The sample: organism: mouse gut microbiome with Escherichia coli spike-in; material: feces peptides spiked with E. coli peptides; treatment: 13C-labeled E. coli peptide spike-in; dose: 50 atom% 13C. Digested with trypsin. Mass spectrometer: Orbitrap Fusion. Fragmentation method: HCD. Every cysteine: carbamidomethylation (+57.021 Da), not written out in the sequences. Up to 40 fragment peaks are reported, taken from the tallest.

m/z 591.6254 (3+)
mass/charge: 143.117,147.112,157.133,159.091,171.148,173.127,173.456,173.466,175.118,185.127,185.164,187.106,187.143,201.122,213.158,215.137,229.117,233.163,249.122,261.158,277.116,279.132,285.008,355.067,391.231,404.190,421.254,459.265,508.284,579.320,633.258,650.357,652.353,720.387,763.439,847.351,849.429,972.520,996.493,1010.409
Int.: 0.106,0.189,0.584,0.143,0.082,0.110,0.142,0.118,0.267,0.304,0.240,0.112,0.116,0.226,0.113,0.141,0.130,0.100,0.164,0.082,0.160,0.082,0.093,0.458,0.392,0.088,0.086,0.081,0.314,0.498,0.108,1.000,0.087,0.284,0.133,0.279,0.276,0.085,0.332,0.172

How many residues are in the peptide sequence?
The peptide has 16 residues.

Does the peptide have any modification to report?
None.

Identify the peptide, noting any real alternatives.
FGAQNDVDYIAASFVR (prob. 99%)

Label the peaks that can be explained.
175.118,y1
421.254,y3
508.284,y4
579.320,y5
650.357,y6
763.439,y7
404.190,b4
633.258,b6
847.351,b8
1010.409,b9